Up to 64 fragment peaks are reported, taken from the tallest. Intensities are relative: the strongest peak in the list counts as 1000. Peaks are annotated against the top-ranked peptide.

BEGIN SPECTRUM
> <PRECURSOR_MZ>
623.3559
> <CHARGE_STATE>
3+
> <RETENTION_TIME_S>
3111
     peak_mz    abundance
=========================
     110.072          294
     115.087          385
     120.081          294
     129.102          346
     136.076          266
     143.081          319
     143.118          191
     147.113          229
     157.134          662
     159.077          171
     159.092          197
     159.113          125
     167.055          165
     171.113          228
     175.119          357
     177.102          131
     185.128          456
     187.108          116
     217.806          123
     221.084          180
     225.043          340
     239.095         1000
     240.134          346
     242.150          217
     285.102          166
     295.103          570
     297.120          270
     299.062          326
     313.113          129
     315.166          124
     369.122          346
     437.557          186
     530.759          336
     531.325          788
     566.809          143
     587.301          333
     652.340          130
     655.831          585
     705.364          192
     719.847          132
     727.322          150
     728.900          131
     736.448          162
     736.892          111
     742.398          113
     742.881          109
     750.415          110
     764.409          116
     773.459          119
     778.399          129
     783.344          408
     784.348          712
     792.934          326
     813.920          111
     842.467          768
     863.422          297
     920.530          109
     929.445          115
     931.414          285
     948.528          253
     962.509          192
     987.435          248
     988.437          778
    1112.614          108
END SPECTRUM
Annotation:
175.12	y1 +R
531.33	y5
773.46	y6 +K[GG]
920.53	y7 +F
566.81	y9^2 +PD
728.90	y12^2 +RPA
792.93	y13^2 +Q
842.47	y14^2 +V
185.13	b2 +AL
736.45	b7
948.53	b9 +PD
157.13	a2
120.08	imm. F
Leading candidate: ALVQRPAPDFK[GG]GTVVR
Certainty: 99%
Elemental formula: C83H138N26O23; Monoisotopic mass: 1867.0428 Da; Error: +1.6 ppm; Intensity explained: 26%; Bond coverage: 8 of 15; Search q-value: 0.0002

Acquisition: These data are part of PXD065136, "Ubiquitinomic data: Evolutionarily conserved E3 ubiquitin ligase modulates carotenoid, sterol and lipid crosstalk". The biological source of the sample is Phaffia rhodozyma. Sample conditions: strain: CBS 6938; genotype: wild type; material: cells; time: 12 h culture; extract: K-ε-GG ubiquitin remnant peptide enrichment. Digestion of the proteins employed trypsin. Acquired on Q Exactive HF-X with HCD.